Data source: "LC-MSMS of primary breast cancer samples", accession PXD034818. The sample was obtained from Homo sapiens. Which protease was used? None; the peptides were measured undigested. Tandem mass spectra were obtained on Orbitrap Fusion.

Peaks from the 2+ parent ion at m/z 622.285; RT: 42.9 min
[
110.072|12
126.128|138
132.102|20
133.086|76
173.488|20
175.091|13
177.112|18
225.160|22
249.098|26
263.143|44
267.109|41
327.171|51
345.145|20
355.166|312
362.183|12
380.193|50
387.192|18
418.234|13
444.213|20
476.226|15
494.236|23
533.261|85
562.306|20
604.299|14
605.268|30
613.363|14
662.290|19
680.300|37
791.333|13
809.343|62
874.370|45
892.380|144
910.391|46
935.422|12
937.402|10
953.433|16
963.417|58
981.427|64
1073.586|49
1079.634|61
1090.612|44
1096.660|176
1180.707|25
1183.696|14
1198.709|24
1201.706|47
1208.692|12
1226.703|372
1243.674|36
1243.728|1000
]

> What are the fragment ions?
132.102 y1 | 263.143 y2 | 267.109 b2 | 380.193 b3 | 494.236 b4 | 680.300 b6 | 809.343 b7 | 910.391 b8 | 981.427 b9 | 249.098 b2-H2O | 362.183 b3-H2O | 476.226 b4-H2O | 605.268 b5-H2O | 662.290 b6-H2O | 791.333 b7-H2O | 892.380 b8-H2O | 963.417 b9-H2O | 953.433 a9 | 110.072 imm. H

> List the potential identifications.
EHINEGETAML (near certain, 99%)

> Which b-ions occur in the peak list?
b2, b3, b4, b6, b7, b8 and b9.

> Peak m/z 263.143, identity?
That's y2 at m/z 263.143, in other words the last 2 residues (ML), charge 1+.